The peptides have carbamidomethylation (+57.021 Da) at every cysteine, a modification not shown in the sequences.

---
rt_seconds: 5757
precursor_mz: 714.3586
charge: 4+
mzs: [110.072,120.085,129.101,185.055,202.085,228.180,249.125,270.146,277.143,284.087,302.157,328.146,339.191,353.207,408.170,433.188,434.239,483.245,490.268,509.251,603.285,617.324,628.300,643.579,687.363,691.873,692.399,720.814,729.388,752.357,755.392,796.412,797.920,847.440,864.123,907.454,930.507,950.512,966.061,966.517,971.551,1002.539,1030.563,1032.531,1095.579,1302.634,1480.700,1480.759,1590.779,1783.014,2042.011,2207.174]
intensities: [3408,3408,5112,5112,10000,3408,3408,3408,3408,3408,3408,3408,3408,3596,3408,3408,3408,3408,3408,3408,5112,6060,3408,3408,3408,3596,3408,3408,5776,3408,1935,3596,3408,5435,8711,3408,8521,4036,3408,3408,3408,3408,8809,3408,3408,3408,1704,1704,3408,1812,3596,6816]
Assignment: SNIDAM[Oxidation]FEAYIANLRRQLDGLGNEK
Reliability: 0.90
PTMs: oxidation on M6
Calculated mass: 2853.4079 Da
Precursor error: -0.9 ppm
Explained intensity: 29%
Bond coverage: 6 of 24
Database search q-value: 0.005
Observed mass: 2853.405 Da
Marked peaks: imm F at 120.085; b2-NH3 at 185.055; b2 at 202.085; y6 at 617.324; y18 3+ at 687.363; y22 3+ at 847.440; y16 2+ at 930.507; y18 2+ at 1030.563; y19-NH3 2+ at 1095.579; y19 at 2207.174

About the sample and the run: The sample material stems from Cyprinus carpio. Sample details: material: skin mucus; treatment: non-exposed control; group: non-exposed control. Cleaved with trypsin. For these measurements the instrument was TripleTOF 5600.